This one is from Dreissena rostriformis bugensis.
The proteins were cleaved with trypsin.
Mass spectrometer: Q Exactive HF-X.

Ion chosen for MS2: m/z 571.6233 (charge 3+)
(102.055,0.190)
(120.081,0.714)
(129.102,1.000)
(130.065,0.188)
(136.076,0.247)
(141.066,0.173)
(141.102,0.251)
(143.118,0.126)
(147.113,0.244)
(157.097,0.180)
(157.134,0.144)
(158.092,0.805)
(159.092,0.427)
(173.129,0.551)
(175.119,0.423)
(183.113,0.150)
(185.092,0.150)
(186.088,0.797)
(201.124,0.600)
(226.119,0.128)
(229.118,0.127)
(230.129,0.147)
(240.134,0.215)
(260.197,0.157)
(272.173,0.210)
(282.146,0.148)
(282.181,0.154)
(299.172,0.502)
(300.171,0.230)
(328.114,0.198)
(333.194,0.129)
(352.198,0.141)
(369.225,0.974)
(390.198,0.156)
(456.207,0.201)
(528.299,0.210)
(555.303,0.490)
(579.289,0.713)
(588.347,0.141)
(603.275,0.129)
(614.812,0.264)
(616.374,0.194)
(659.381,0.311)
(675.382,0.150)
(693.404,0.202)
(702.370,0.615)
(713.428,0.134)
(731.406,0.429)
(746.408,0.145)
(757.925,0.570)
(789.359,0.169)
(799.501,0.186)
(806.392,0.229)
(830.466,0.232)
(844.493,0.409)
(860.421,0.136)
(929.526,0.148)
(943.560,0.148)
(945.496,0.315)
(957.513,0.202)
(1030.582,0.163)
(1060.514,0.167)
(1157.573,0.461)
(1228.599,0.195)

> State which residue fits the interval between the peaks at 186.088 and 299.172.
With a residue mass of 113.084, leucine or isoleucine (L/I) matches the gap of 113.084.

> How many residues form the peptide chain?
14 residues long.

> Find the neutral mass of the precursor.
Multiplying (m/z − 1.00728) by 3 gives a neutral mass of 1711.848 Da.

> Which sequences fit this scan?
NAIWAPDDKFWPPR - 99%

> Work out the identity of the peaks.
y3 = 369.225, a2 = 158.092, b2 = 186.088, F immonium = 120.081, y9++ = 579.289, y5 = 702.370, b3 = 299.172, y4 = 555.303, y9 = 1157.573, W immonium = 159.092, y1 = 175.119, y7 = 945.496, y10++ = 614.812, y6 = 830.466, int(IW) = 300.171, y2 = 272.173, int(PDDK) = 456.207, int(PDD) = 328.114, y10 = 1228.599, int(PDDKFW) = 789.359, y8 = 1060.514, b3-NH3 = 282.146, y3-NH3 = 352.198, int(PDDKF) = 603.275

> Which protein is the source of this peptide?
Apple domain-containing protein (DPMN_082528, A0A9D4BA84, Dreissena polymorpha), residues 247 to 260.